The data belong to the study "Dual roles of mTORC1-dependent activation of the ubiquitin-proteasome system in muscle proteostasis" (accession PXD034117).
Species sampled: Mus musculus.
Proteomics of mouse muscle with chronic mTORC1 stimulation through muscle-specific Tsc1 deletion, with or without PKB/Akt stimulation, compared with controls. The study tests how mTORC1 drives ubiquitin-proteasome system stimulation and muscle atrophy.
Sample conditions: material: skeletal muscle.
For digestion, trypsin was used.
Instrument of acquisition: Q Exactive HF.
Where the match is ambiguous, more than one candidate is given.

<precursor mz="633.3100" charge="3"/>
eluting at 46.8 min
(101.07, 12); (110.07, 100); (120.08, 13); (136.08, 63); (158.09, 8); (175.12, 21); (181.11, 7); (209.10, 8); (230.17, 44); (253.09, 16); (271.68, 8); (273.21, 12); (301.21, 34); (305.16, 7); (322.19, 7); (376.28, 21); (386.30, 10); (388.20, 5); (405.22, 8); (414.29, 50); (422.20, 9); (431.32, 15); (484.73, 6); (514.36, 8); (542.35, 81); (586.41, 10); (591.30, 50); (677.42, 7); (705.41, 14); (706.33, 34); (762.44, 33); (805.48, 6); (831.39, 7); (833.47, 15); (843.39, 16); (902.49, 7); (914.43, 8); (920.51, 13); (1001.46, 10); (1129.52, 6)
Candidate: [+229.1629]-AIQYGASAHDWM[+15.9949]FR
How sure: 90%
Close rivals: none close
Theoretical neutral mass: 1896.9144 Da
Precursor error: -3.3 ppm
Bond coverage: 9 of 13
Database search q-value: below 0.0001
From protein: Branched-chain-amino-acid aminotransferase, mitochondrial (Bcat2, O35855)
Residues: 379-392
Neutral mass: 1896.908 Da
Residues whose order the peaks leave open: A8-M12
Ions assigned: 175.12 -> y1 | 322.19 -> y2 | 301.21 -> b1 | 414.29 -> b2 | 542.35 -> b3 | 705.41 -> b4 | 762.44 -> b5 | 833.47 -> b6 | 920.51 -> b7 | 158.09 -> y1-NH3 | 305.16 -> y2-NH3 | 405.22 -> y3-CH4SO | 591.30 -> y4-CH4SO | 706.33 -> y5-CH4SO | 843.39 -> y6-CH4SO | 914.43 -> y7-CH4SO | 1001.46 -> y8-CH4SO | 1129.52 -> y10-CH4SO | 902.49 -> b7-H2O | 273.21 -> a1 | 386.30 -> a2 | 514.36 -> a3 | 677.42 -> a4 | 805.48 -> a6 | 181.11 -> internal AH-CO | 209.10 -> internal AH | 253.09 -> internal HD | 101.07 -> imm. Q | 110.07 -> imm. H | 120.08 -> imm. F | 136.08 -> imm. Y | 230.17 -> tag ion